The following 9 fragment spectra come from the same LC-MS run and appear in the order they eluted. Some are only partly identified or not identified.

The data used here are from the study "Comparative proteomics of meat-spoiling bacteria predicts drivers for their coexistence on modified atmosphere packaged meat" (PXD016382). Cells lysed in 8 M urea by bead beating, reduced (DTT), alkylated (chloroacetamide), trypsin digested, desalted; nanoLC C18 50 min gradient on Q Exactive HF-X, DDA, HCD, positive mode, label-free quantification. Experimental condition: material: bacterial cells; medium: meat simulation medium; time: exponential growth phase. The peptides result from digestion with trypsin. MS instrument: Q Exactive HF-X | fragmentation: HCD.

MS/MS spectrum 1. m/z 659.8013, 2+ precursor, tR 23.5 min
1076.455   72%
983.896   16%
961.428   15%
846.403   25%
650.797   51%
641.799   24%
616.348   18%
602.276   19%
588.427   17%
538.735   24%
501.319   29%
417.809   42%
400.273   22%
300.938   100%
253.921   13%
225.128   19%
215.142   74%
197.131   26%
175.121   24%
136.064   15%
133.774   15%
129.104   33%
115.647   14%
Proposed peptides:
* EIDDDDDTPKR, probability 99%
Calculated monoisotopic mass: 1317.5685 Da
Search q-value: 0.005
Fragment annotation:
- a2, 215.142
- y9, 1076.455
- prec-H2O++, 650.797
- y4, 501.319
- y7, 846.403
- y1, 175.121
- y9++, 538.735
- y3, 400.273
- b2-H2O, 225.128
- y5, 616.348
- y8, 961.428

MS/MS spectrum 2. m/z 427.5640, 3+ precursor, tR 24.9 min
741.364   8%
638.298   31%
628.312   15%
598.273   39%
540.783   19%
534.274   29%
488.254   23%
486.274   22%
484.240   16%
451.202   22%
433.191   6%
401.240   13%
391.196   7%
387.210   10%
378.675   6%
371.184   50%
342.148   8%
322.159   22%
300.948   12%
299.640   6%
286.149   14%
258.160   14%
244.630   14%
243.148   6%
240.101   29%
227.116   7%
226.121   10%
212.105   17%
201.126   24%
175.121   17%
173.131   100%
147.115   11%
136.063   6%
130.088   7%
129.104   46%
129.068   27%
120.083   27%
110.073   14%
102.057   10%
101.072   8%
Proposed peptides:
* TVLSNKPEQGHA, probability 85%
Calculated monoisotopic mass: 1279.6521 Da
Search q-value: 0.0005
Fragment annotation:
- a2, 173.131
- y6, 638.298
- b2, 201.126
- y10++, 540.783
- y9++, 484.240
- imm. H, 110.073
- imm. E, 102.057
- imm. Q, 101.072
- y2, 227.116

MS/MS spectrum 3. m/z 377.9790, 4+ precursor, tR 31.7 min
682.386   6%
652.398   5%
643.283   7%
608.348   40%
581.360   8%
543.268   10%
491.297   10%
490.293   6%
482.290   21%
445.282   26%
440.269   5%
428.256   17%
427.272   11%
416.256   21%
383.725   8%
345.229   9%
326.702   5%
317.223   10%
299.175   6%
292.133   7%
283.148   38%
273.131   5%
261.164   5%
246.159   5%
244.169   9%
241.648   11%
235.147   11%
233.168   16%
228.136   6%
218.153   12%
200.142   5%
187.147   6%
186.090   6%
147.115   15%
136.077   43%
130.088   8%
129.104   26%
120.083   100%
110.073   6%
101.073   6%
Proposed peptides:
* IKTTGQLNAVHVAR isolated at M+1, probability 90%
Calculated monoisotopic mass: 1506.8631 Da
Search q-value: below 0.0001
Fragment annotation:
- y4, 482.290
- y4++, 241.648
- y3, 345.229
- y5, 581.360
- y7++, 383.725
- imm. Q, 101.073
- imm. H, 110.073
- y6++, 326.702
- y6, 652.398
- y8++, 440.269
- y2, 246.159

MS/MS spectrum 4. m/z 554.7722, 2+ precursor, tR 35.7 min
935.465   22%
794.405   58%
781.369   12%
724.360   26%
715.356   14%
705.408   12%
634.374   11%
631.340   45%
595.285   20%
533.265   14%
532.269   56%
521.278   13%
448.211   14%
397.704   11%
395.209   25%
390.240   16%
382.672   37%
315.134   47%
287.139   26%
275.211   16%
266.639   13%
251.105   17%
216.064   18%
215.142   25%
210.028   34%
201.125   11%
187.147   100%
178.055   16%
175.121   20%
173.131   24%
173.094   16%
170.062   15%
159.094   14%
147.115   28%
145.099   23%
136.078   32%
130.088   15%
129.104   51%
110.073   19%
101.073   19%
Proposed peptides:
* [+43.0058]-GDVYVHGYR, probability 85%
Calculated monoisotopic mass: 1107.5098 Da
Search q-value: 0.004
Fragment annotation:
- y6, 794.405
- y4, 532.269
- b3, 315.134
- y5, 631.340
- imm. Y, 136.078
- a3, 287.139
- y3, 395.209
- y1, 175.121
- imm. H, 110.073
- b2, 216.064
- y4++, 266.639
- y6++, 397.704

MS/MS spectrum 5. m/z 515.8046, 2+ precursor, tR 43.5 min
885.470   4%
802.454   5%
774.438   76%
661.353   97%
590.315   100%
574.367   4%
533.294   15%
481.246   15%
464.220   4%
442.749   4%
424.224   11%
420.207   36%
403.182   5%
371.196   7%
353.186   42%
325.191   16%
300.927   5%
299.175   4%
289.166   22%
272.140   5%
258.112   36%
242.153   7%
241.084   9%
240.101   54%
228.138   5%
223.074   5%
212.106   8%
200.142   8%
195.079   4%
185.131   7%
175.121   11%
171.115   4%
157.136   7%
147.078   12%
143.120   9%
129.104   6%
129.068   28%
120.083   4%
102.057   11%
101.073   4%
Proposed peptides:
* KT[-18.0106]SAKLMNR, probability 40%
* KTS[-18.0106]AKLMNR, probability 25%
Positional isomers that this scan does not fully resolve.
Fragment annotation, taking the likeliest candidate:
- b4-NH3, 353.186
- y3, 420.207
- y2, 289.166
- y4, 533.294
- y1, 175.121
- y3-NH3, 403.182
- y2-NH3, 272.140
- y8-H2O++, 442.749
- b3, 299.175
- y8-NH3, 885.470

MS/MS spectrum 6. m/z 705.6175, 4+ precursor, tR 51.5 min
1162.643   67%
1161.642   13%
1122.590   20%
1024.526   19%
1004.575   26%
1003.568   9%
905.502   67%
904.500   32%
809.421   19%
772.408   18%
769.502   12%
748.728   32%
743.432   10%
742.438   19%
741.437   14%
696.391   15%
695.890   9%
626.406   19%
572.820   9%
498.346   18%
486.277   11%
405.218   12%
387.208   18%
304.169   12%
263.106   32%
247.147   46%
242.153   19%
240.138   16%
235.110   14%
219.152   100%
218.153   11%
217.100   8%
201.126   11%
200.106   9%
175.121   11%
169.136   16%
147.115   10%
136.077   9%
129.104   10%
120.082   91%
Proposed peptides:
* FDIQAPVSEFNRDEWNTPNKVIAK isolated at M+1, probability 85%
Calculated monoisotopic mass: 2817.4086 Da
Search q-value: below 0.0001
Fragment annotation:
- imm. F, 120.082
- b2, 263.106
- y19+++, 748.728
- y19++, 1122.590
- y17++, 1024.526
- y20+++, 772.408
- a2, 235.110
- y7, 769.502
- y2-NH3, 201.126
- y2, 218.153
- y1, 147.115
- y1-H2O, 129.104

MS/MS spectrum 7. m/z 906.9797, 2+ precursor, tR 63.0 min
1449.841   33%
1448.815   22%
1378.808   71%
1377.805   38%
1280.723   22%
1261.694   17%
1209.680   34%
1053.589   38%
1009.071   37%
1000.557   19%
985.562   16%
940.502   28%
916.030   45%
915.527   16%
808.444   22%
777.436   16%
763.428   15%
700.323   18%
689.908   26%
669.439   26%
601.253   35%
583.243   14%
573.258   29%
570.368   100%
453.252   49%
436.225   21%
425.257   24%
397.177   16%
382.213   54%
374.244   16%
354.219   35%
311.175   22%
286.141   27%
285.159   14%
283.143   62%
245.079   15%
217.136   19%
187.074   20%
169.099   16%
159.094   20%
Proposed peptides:
* EGTPFAGVLYTGVMLTR isolated at M+1, probability 85%
Calculated monoisotopic mass: 1810.9288 Da
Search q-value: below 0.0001
Fragment annotation:
- y9, 1053.589
- y11, 1209.680
- y8, 940.502
- y12, 1280.723
- b2, 187.074
- y7, 777.436

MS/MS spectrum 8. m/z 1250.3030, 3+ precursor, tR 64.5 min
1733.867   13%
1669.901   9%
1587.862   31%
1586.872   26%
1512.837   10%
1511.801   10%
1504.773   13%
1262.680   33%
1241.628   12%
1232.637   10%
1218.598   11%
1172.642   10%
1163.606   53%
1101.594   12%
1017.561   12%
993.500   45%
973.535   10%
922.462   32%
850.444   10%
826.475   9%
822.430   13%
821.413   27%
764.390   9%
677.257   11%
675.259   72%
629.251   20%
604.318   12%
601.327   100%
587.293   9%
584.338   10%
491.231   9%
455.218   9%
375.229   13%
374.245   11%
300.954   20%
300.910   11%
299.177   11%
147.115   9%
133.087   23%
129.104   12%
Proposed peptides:
* IKDVLQEFQANLDNAVENDNDVVGLATGYPELDK isolated at M+2, probability 80%
* IKDVLQEFQANLDNAVENDN[+0.9840]DVVGLATGYPELDK isolated at M+1, probability 5%
The extra dalton could be deamidation or an isotope peak.
Fragment annotation, taking the likeliest candidate:
- y5, 601.327
- y11, 1163.606
- y9, 993.500
- y12, 1262.680
- y8, 922.462
- y7, 821.413
- y3, 375.229
- b9, 1101.594
- y1-H2O, 129.104
- int(ANL), 299.177
- b8, 973.535
- b10, 1172.642
- b15++, 850.444
- y6, 764.390
- y1, 147.115
- b7, 826.475
- int(PELD), 455.218

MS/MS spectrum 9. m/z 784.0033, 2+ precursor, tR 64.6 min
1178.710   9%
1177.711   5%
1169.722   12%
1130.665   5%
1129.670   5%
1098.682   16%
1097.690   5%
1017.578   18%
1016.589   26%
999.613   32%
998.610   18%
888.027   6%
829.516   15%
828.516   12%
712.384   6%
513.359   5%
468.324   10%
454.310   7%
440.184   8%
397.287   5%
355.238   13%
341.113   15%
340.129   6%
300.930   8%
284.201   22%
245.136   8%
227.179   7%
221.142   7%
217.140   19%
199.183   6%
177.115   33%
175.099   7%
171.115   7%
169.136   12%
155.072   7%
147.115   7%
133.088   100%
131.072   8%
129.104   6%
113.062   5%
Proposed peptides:
* GIILAVGLAQNLAALK isolated at M+2, probability 85%
Calculated monoisotopic mass: 1563.9712 Da
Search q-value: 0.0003
Fragment annotation:
- y10 iso1, 999.613
- b3, 284.201
- y10, 998.610
- b5, 468.324
- b2, 171.115
- y1, 147.115
- y1-H2O, 129.104
- b4, 397.287
- y11, 1097.690